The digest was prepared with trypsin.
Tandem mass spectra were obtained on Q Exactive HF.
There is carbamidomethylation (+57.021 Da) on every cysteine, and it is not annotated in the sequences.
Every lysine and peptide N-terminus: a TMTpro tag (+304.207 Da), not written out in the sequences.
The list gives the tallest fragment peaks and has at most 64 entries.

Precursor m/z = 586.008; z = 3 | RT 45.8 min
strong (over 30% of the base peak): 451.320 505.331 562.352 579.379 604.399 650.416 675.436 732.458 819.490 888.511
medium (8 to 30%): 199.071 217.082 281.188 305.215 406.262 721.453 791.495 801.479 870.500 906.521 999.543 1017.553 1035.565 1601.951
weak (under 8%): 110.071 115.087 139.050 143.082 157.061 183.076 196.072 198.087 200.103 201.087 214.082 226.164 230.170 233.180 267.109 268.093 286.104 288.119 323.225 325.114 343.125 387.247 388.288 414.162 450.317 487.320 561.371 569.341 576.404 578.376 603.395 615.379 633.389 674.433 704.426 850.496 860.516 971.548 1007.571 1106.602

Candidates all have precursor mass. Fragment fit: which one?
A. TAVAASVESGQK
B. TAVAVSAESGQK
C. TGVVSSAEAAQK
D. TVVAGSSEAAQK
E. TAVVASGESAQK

Best fit: D
Ion types: b and y; matched: 4 for A, 4 for B, 11 for C, 15 for D and 7 for E.

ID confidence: 99%
Labelled peaks: y1 451.320, y1++ 226.164, y2 579.379, y3 650.416, y4 721.453, y5 850.496, b1 406.262, b2 505.331, b3 604.399, b4 675.436, b5 732.458, b6 819.490, b7 906.521, b8 1035.565, b9 1106.602, y2-H2O 561.371, y2-NH3 562.352, y3-NH3 633.389, y4-NH3 704.426, b2-H2O 487.320, b6-H2O 801.479, b7-H2O 888.511, b8-H2O 1017.553, a3 576.404, a6 791.495, a8 1007.571, internal AA-CO 115.087, internal AA 143.082, internal EA-H2O 183.076, internal SE-H2O 199.071, internal AQ 200.103, internal EA 201.087, internal SE 217.082, internal SEA 288.119, intact tag 305.215